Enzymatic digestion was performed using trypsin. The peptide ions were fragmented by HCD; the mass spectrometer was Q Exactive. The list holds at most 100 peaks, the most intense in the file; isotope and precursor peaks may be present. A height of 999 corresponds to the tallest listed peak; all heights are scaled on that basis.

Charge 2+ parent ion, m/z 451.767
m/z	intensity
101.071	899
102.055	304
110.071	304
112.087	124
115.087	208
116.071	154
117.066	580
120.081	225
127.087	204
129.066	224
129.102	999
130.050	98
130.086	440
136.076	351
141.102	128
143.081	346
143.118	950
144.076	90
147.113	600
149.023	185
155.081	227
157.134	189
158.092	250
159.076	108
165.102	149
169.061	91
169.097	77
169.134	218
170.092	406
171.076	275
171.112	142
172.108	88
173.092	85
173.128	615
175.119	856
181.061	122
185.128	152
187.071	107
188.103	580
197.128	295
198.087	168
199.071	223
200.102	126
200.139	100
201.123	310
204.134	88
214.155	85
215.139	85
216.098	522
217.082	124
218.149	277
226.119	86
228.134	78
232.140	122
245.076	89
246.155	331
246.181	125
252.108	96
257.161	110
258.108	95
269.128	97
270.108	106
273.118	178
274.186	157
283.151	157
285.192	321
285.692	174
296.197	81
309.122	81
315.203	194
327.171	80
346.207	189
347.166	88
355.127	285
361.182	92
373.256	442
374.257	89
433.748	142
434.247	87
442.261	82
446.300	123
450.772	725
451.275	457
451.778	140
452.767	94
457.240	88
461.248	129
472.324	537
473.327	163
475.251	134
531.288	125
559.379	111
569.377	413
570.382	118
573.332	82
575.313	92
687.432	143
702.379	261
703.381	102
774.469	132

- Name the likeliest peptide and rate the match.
  [+57.0215]-ASQISLVK, probability 0.85

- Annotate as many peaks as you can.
  129.10	y1-18
101.07	a1
147.11	y1
188.10	a2
216.10	b2
130.09	y1-17
129.07	b1
198.09	b2-18
774.47	y7
246.18	y2
446.30	y4
559.38	y5
457.24	b4
215.14	y4-17^2

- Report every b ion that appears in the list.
  b1, b2 and b4.

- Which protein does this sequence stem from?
  Cytochrome c oxidase subunit 5C (D9Q98_005619, A0A9D4YW43), residues 19 to 26.